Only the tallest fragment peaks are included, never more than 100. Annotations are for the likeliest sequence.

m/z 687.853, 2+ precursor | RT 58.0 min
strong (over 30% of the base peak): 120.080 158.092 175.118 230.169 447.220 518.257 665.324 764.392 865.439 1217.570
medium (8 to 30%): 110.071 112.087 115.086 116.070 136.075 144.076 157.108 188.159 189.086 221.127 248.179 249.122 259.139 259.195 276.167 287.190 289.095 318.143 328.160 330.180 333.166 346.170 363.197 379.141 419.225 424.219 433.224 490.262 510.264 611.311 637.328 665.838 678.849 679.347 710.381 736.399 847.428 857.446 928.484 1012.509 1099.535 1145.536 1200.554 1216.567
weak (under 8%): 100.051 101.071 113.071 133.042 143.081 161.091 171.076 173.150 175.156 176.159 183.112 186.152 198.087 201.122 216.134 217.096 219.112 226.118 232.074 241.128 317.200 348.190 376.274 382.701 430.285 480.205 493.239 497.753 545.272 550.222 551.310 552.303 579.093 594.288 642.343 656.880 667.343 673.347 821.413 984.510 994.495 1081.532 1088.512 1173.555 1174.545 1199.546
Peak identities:
| m/z | ion |
|---|---|
| 112.087 | imm. R-NH3 |
| 120.080 | imm. F |
| 133.042 | imm. C(cam) |
| 157.108 | y1-H2O |
| 158.092 | y1-NH3 |
| 161.091 | internal ST-CO |
| 171.076 | internal ST-H2O |
| 175.118 | y1 |
| 183.112 | internal VT-H2O |
| 189.086 | internal ST |
| 201.122 | internal VT |
| 219.112 | internal AF |
| 221.127 | internal TF-CO |
| 230.169 | tag ion |
| 232.074 | internal C[+57.0215]A |
| 249.122 | internal TF |
| 259.139 | y2-NH3 |
| 259.195 | a1 |
| 276.167 | y2 |
| 287.190 | b1 |
| 330.180 | internal FVT-H2O |
| 346.170 | y3-NH3 |
| 348.190 | internal FVT |
| 363.197 | y3 |
| 379.141 | internal C[+57.0215]AF |
| 419.225 | a2 |
| 447.220 | b2 |
| 490.262 | a3 |
| 493.239 | y4-NH3 |
| 510.264 | y4 |
| 518.257 | b3 |
| 594.288 | y5-NH3 |
| 611.311 | y5 |
| 637.328 | a4 |
| 665.324 | b4 |
| 678.849 | parent-H2O 2+ |
| 679.347 | parent-H2O 2+ 13C |
| 710.381 | y6 |
| 736.399 | a5 |
| 764.392 | b5 |
| 847.428 | b6-H2O |
| 857.446 | y7 |
| 865.439 | b6 |
| 928.484 | y8 |
| 984.510 | a7 |
| 994.495 | b7-H2O |
| 1012.509 | b7 |
| 1081.532 | b8-H2O |
| 1088.512 | y9 |
| 1099.535 | b8 |
Candidates:
1. [+229.1629]-GC[+57.0215]AFVTFSTR (99%)
Theoretical neutral mass: 1373.6965 Da
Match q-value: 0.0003
Source protein: CUGBP Elav-like family member 2 (Celf2, Q9Z0H4)
Location: 173-182
Organism: Mus musculus
Precursor neutral mass: 1373.691 Da
Residues whose order the peaks leave open: none

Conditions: The biological source of the sample is Mus musculus. Conditions of this sample: material: CD4+ T cell blasts; extract: streptavidin affinity purification; mixed: p110δ-AviTag vs control pull-down, unstimulated vs TCR-stimulated. Enzyme used for proteolysis: trypsin. Mass spectrometer Q Exactive Plus, fragmentation HCD.